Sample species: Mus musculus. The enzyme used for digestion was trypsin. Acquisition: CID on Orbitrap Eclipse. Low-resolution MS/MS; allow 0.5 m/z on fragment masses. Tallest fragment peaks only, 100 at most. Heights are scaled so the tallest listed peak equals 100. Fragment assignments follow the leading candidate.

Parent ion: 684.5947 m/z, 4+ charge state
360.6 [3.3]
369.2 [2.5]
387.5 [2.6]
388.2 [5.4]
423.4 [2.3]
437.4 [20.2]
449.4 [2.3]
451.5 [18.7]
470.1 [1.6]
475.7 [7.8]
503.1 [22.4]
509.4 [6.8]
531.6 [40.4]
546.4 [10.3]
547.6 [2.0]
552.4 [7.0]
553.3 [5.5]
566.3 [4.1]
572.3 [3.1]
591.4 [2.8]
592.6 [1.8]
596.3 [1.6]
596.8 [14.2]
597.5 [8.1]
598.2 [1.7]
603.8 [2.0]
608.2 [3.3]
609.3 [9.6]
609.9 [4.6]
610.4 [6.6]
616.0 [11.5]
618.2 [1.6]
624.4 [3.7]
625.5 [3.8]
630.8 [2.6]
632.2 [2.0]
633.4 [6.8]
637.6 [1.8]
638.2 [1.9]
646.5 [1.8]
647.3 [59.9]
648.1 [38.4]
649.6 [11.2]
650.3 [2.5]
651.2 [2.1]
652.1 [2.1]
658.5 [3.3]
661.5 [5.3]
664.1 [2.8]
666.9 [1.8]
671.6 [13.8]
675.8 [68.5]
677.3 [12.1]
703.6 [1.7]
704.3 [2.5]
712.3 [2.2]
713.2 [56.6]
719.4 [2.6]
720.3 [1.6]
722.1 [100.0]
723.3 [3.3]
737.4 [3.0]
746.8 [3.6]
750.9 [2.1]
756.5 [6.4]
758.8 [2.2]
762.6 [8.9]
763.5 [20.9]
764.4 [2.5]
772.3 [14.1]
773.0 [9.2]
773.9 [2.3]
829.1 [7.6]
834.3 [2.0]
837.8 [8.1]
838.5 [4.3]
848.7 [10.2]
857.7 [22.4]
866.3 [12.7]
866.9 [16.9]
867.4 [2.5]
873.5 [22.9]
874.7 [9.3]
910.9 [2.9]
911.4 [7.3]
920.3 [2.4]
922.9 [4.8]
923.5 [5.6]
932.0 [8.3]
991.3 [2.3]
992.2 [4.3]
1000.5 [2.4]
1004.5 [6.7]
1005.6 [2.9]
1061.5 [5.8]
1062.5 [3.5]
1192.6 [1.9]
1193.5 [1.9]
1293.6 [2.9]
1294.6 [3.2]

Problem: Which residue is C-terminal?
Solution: The residue is lysine (K).

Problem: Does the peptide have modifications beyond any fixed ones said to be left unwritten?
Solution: Yes, specifically a TMTpro tag on the N-terminus, carbamidomethylation on C15 and a TMTpro tag on K19.

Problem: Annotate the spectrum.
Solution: y1 +K[TMTpro] = 451.5, y2 +T = 552.4, y3 +G = 609.3, y4 +Q = 737.4, y10^2+ = 722.1, y11^2+ +T = 772.3, y13^2+ +GM = 866.3, y14^2+ +M = 932.0, b2 +[TMTpro]-LQ = 546.4, b3 +M = 677.3, b5 +PV = 873.5, b5^2+ = 437.4, b6 +M = 1004.5, b6^2+ = 503.1, b7 +G = 1061.5, b7^2+ = 531.6, b8^2+ +M = 596.8, b9 +T = 1293.6, b9^2+ = 647.3, y3-18 = 591.4, y4-18 = 719.4, y11-18^2+ = 763.5, y12^2+ or b13-18^2+ = 837.8, b5 M+1 = 874.7, b6 M+1 = 1005.6, b7 M+1 = 1062.5

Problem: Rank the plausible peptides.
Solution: [TMTpro]-LQMPVMGMTPADDFC[Carbamidomethyl]QGTK[TMTpro], confident, 99%

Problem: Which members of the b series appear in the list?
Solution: b2, b3, b5, b6, b7, b8 and b9.

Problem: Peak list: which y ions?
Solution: y1, y2, y3, y4, y10, y11, y13 and y14.